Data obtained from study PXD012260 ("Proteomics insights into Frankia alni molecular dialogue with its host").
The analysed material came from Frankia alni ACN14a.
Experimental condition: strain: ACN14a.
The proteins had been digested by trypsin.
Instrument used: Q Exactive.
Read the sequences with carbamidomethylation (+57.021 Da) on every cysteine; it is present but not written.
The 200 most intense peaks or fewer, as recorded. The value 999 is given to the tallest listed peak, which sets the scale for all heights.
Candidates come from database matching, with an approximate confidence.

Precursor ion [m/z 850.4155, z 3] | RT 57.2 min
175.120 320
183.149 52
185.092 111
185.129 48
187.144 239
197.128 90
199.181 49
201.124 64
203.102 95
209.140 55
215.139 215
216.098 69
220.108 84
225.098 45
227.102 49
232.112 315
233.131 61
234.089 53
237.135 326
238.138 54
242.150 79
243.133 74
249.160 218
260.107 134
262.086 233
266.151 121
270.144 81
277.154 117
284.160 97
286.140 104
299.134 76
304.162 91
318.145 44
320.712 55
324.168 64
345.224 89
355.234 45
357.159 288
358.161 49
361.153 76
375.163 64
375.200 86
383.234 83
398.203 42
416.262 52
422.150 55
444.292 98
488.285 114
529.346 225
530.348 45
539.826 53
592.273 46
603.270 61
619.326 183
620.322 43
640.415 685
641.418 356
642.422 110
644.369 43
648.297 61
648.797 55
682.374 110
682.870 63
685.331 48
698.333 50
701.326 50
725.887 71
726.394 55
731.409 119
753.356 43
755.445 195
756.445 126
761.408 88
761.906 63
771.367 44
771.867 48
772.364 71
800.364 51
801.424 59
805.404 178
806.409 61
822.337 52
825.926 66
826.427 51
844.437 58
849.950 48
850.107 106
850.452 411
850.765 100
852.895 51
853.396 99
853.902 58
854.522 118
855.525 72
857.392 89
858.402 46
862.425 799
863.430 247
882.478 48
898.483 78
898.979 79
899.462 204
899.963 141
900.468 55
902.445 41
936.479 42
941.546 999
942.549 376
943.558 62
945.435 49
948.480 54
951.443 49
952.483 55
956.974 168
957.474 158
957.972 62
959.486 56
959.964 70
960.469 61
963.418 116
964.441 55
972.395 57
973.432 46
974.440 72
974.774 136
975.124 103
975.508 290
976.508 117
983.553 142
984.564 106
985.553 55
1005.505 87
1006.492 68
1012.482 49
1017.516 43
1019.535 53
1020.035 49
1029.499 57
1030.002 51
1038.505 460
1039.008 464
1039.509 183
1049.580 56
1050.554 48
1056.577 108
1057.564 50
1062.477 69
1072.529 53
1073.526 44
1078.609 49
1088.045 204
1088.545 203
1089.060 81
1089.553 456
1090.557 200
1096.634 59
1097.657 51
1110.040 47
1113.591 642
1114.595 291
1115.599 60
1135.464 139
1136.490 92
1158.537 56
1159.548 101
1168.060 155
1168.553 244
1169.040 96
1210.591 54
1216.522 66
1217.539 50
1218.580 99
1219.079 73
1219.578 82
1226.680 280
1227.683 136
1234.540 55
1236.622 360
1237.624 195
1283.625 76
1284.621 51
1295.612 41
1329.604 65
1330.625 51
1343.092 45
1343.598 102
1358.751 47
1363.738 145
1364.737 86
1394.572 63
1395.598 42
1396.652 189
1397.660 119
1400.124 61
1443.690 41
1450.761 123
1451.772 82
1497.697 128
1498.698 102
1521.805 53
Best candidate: ITCVYDFEASHIGDPLSDLAGLR
Confidence: 99%
Modifications: only the fixed ones | Formula: C112H173N29O37S | Calculated monoisotopic mass: 2548.2268 Da | Cleavages seen: 20 of 22 | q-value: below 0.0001 | Species: Frankia alni | Precursor neutral mass: 2548.225 Da | Order not shown by the fragments: P15-L16, G21-L22
Fragment ions:
y(1)+ 175.120
y(3)+ 345.224
y(4)+ 416.262
y(5)+ 529.346
y(6)+ 644.369
y(7)+ 731.409
y(9)+ 941.546
y(10)+ 1056.577
y(11)+ 1113.591
y(12)+ 1226.680
y(13)+ 1363.738
y(13)++ 682.374
y(14)+ 1450.761
y(14)++ 725.887
y(15)+ 1521.805
y(15)++ 761.408
y(16)++ 825.926
y(17)++ 899.462
y(18)++ 956.974
y(19)++ 1038.505
y(20)++ 1088.045
y(21)++ 1168.060
y(22)++ 1218.580
b(2)+ 215.139
y(19)-H2O++ 1029.499
y(21)-NH3++ 1159.548
b(2)-H2O+ 197.128
b(3)-H2O+ 357.159
a(2)+ 187.144
int. LAG 242.150
int. IGD 286.140
int. LAGL 355.234
int. TCV 361.153
b(3)-H2O+ isotope 358.161
y(5)+ isotope 530.348
y(13)++ isotope 682.870
y(14)++ isotope 726.394
y(15)++ isotope 761.906
y(16)++ isotope 826.427
y(17)++ isotope 899.963
y(17)++ 2nd isotope 900.468
y(9)+ isotope 942.549
y(9)+ 2nd isotope 943.558
y(18)++ isotope 957.474
y(18)++ 2nd isotope 957.972
y(19)-H2O++ isotope 1030.002
y(19)++ isotope 1039.008
y(19)++ 2nd isotope 1039.509
y(20)++ isotope 1088.545
y(11)+ isotope 1114.595
y(11)+ 2nd isotope 1115.599
y(21)++ isotope 1168.553
y(22)++ isotope 1219.079
y(22)++ 2nd isotope 1219.578
y(12)+ isotope 1227.683
y(13)+ isotope 1364.737
y(14)+ isotope 1451.772